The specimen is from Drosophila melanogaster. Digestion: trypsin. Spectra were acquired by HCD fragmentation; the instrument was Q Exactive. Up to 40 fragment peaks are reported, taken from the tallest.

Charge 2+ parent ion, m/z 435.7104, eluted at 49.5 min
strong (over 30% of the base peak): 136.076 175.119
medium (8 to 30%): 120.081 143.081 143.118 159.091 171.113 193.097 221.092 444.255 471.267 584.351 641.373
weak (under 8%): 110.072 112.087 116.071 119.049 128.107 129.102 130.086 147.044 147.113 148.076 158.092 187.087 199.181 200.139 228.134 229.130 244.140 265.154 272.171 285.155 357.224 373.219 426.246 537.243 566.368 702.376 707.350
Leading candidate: [Gln->pyro-Glu]-QEWATPR
Match confidence: near certain
Modifications: cyclisation to pyroglutamate on the N-terminus
Theoretical neutral mass: 869.4032 Da
Matched intensity: 26%
Bond coverage: 4 of 6
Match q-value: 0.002
Protein: Caprin homolog (Capr, Q9I7D3)
Location: 768-774
Fragment matches: y1 (175.119), imm. W (159.091), y4 (444.255), y2 (272.171), y3 (373.219), imm. R-NH3 (112.087), y1-NH3 (158.092), y4-H2O (426.246)